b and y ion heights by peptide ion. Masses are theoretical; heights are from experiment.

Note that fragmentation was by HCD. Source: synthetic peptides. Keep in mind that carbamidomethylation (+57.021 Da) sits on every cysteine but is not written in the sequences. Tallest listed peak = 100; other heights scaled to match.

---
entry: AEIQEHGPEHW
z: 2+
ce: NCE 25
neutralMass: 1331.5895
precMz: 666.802
Mz: [201.087,205.097,314.171,342.156,381.670,442.230,510.220,564.757,566.762,568.251,571.272,625.273,631.283,708.331,762.332,765.353,891.374,991.448,1019.433,1128.507,1132.517]
abundance: [32,14,11,25,2,9,15,100,76,14,12,43,14,22,43,15,23,44,21,19,15]
assignment: ["b2","y1","b3","y2","y6^2","b4","y8^2","b10^2","y9^2","y4","b5","y5","y10^2","b6","y6","b7","y7","b9","y8","b10","y9"]

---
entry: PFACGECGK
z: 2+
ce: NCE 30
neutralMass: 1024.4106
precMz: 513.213
Mz: [147.113,204.134,245.128,316.166,355.633,364.165,464.686,476.196,493.208,550.229,662.260,710.260,781.297,928.365]
abundance: [11,9,44,18,2,16,6,5,3,22,5,33,100,62]
assignment: ["y1","y2","b2","b3","y6^2","y3","y8^2","b4","y4","y5","b6","y6","y7","y8"]

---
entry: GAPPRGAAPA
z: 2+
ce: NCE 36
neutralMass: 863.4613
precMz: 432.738
Mz: [129.066,187.108,226.119,368.709,388.214,639.357,678.368,736.410]
abundance: [15,100,14,11,14,54,16,66]
assignment: ["b2","y2","b3","y8^2","b9^2","y7","b8","y8"]

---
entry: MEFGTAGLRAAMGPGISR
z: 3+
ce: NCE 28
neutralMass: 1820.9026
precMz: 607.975
Mz: [175.119,261.090,262.151,265.158,408.159,432.257,465.180,508.277,529.309,564.819,586.331,593.330,628.848,679.372,707.883,717.371,781.417,788.408,845.938,859.445]
abundance: [2,25,1,2,2,1,1,1,2,1,2,10,12,8,38,2,100,1,25,1]
assignment: ["y1","b2","y2","y5^2","b3","y4","b4","y10^2","y5","y11^2","y6","y12^2","y13^2","y14^2","y15^2","y7","y16^2","y8","y17^2","y9"]

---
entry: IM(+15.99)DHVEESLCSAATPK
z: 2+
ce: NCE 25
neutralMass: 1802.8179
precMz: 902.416
Mz: [244.166,345.213,612.281,714.843,741.324,772.357,780.837,845.874,934.466,1063.509,1192.551,1459.619,1560.667]
abundance: [100,18,32,36,15,41,12,23,15,12,65,13,33]
assignment: ["y2","y3","b5","y13^2","b6","y14^2","b14^2","y15^2","y9","y10","y11","b13","b14"]

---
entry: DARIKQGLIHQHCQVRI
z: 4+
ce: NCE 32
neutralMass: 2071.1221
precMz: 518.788
Mz: [132.102,187.071,288.203,292.679,338.184,343.172,356.709,359.851,378.224,385.219,387.271,397.545,406.713,420.911,435.240,441.761,454.247,456.257,466.597,470.743,496.933,498.303,515.330,519.940,539.272,539.632,562.627,566.833,577.326,584.352,595.814,629.360,630.862,652.356,653.039,675.361,680.867,712.410,744.896,769.432,812.420,882.516,940.478,995.600,1077.537]
abundance: [8,10,12,8,17,40,44,10,5,13,17,9,36,6,5,13,11,35,14,13,7,11,25,7,94,5,9,56,4,76,54,8,28,17,3,60,100,3,9,4,29,3,14,2,3]
assignment: ["y1","b2","y2","b5^2","y5^2","b3","b6^2","y8^3","b10^3","b7^2","y3","y9^3","y6^2","b11^3","y10^3","b8^2","y11^3","b4","b12^3","y7^2","y12^3","b9^2","y4","b13^3","y8^2","y13^3","b14^3","b10^2","y14^3","b5","y9^2","y15^3","b11^2","y10^2","y16^3","y5","y11^2","b6","y12^2","b7","y6","b8","y7","b9","y8"]

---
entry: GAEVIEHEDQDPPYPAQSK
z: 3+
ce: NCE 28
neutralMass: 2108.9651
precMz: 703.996
Mz: [129.066,147.113,234.145,258.108,265.650,357.177,395.708,444.235,530.293,612.262,660.789,693.357,736.362,756.342,790.409,865.405,877.405,887.462,926.939,980.432,991.461,1108.491,1223.517]
abundance: [8,3,3,14,3,9,8,100,33,7,4,7,4,4,36,4,4,42,5,7,3,7,39]
assignment: ["b2","y1","y2","b3","y5^2","b4","y7^2","y8^2","y5","b11^2","b12^2","y6","b7","y13^2","y7","b8","y15^2","y8","y16^2","b9","y17^2","b10","b11"]

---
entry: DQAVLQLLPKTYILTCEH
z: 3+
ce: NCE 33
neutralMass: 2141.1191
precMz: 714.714
Mz: [156.077,244.093,285.119,315.130,414.198,445.150,527.282,546.198,582.790,604.356,631.316,655.341,659.282,687.858,744.400,768.425,772.366,808.429,864.971,881.509,914.505,935.429,950.024,1036.477,1164.572,1261.625,1374.709]
abundance: [63,100,8,69,12,14,2,20,4,1,20,2,16,7,5,2,9,7,17,1,9,5,14,8,2,24,3]
assignment: ["y1","b2","y2","b3","b4","y3","b5","y4","y9^2","b11^2","y10^2","b6","y5","y11^2","y12^2","b7","y6","y13^2","y14^2","b8","y15^2","y7","y16^2","y8","y9","y10","y11"]

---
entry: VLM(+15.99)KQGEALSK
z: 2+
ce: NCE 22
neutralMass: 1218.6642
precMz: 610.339
Mz: [147.113,213.160,234.145,360.195,418.266,488.290,504.263,560.805,604.330,732.389,802.413,860.484,986.534,1007.519]
abundance: [7,12,38,10,12,12,100,28,10,29,12,27,14,30]
assignment: ["y1","b2","y2","b3","y4","b4","y9^2","y10^2","y6","y7","b7","y8","b9","y9"]